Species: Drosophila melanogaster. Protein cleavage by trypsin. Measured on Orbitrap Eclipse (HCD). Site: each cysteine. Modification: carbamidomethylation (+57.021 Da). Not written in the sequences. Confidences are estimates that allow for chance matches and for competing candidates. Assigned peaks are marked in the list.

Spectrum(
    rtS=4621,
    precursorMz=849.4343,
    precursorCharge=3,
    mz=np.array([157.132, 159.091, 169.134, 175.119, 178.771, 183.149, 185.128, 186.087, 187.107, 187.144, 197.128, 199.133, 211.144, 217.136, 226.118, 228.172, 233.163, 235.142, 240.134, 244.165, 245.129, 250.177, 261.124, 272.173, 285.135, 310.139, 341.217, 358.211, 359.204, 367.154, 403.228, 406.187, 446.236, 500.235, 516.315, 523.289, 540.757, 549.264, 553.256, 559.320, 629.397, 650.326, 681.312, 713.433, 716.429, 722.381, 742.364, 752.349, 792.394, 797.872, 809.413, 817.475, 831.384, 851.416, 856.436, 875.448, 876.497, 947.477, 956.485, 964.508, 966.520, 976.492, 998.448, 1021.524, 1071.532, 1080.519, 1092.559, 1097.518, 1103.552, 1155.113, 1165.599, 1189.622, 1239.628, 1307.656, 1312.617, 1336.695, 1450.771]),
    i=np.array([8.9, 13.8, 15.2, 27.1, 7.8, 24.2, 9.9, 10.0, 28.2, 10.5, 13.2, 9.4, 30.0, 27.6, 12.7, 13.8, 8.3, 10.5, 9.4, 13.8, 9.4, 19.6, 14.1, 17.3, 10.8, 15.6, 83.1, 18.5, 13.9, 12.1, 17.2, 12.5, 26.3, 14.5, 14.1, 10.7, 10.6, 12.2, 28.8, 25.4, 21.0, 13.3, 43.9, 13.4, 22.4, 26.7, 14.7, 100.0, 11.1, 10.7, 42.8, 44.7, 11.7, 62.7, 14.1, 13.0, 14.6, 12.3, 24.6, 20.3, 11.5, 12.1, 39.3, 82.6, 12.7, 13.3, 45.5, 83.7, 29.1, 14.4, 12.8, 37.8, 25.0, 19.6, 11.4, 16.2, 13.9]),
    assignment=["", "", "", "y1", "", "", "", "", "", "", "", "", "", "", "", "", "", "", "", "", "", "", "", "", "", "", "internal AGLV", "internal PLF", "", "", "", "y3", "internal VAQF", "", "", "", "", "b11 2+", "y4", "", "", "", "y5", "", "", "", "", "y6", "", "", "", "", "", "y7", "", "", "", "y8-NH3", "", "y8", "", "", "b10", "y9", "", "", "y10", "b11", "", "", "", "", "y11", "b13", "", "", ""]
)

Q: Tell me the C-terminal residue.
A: The residue is arginine (R).

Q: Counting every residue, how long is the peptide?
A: It has 24 residues.

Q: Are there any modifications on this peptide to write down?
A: Negative.

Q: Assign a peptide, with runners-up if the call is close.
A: TSSTAHGELNVPLFAGLVAQFCAR (prob. 0.99)

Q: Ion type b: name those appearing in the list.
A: b10, b11 and b13.